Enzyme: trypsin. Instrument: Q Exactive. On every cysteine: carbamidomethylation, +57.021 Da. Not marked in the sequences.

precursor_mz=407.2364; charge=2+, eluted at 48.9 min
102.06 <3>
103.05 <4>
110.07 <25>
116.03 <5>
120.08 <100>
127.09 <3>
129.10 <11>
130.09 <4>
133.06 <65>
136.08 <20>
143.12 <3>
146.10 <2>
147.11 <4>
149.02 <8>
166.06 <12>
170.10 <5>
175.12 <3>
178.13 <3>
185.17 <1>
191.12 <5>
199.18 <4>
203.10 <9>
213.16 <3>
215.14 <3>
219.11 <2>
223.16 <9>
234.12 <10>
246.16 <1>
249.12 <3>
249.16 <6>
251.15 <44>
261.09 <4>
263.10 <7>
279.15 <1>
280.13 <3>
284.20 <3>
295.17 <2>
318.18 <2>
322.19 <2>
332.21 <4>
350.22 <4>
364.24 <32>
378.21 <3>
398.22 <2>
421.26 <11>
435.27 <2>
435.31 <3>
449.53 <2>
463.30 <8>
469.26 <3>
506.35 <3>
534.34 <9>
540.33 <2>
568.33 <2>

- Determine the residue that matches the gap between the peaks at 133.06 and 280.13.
  It works out to 147.07, which fits phenylalanine (F) (residue mass 147.07).

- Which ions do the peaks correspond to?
  133.06 → y_1 +N
280.13 → y_2 +F
251.15 → b_2 +IH
364.24 → b_3 +L
463.30 → b_4 +V
534.34 → b_5 +A
116.03 → y_1-NH3
263.10 → y_2-NH3
223.16 → a_2
435.31 → a_4
506.35 → a_5
185.17 → internal-LV-CO
191.12 → internal-AF-CO
213.16 → internal-LV
219.11 → internal-AF
284.20 → internal-LVA
318.18 → internal-VAF
350.22 → internal-HLV
421.26 → internal-HLVA
110.07 → immonium H
120.08 → immonium F

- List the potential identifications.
  IHLVAFN
Est. probability: 95%

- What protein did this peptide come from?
  Thrombospondin-4 (THBS4, F7E0P3), residues 109 to 115.

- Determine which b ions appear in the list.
  b2, b3, b4 and b5.